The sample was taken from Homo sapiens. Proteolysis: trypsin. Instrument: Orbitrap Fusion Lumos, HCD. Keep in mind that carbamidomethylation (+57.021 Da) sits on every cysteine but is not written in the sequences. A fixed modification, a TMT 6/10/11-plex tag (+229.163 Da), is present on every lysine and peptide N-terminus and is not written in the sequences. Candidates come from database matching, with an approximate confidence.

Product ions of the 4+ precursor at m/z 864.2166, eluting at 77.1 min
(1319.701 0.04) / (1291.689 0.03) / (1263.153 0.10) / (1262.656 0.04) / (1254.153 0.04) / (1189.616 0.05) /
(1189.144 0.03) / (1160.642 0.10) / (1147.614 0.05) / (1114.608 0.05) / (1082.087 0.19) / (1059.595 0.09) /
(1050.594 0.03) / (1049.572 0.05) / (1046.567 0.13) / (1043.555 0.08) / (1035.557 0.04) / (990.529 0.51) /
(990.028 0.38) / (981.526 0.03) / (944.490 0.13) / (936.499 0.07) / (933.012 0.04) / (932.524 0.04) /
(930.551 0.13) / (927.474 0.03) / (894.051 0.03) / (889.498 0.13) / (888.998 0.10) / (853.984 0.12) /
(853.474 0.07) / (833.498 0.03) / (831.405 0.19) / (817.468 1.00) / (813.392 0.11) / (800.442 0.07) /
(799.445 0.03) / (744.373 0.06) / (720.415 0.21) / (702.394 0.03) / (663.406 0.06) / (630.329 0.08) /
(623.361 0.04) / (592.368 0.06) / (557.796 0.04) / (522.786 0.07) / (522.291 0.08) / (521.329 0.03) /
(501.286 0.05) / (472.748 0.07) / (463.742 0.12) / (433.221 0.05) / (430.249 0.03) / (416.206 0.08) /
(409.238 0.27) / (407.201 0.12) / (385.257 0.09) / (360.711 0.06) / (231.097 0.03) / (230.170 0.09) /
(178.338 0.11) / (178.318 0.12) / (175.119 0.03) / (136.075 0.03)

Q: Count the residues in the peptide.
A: It contains 28 residues.

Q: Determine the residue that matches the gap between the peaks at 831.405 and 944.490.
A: The two peaks differ by 113.085; this matches leucine or isoleucine (L/I), residue mass 113.084.

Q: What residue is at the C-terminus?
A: Arginine (R).

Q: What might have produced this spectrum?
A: EAAENSLVAYKAASDIAMTELPPTHPIR
Match confidence: secure

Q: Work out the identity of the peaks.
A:
immonium Y 136.075
y1 175.119
cleaved tag 230.170
int TE 231.097
y6^2 360.711
y3 385.257
y7^2 409.238
b2 430.249
int PPTH 433.221
b3 501.286
int YK 521.329
int AYK 592.368
y5 623.361
b4 630.329
int AYKA 663.406
y6 720.415
b5 744.373
y7-NH3 800.442
b6-H2O 813.392
y7 817.468
b6 831.405
b12^2 853.474
b13^2 888.998
b13^2 iso1 889.498
y8 930.551
b14^2 932.524
b7 944.490
b15^2 990.028
b15^2 iso1 990.529
b8 1043.555
b16^2 1046.567
y9 1059.595
b17^2 1082.087
b18^2 1147.614
y10 1160.642
b19-NH3^2 1189.616
b20-NH3^2 1254.153
b20^2 1262.656
b20^2 iso1 1263.153
y11 1291.689

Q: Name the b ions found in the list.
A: b2, b3, b4, b5, b6, b7, b8, b12, b13, b14, b15, b16, b17, b18 and b20.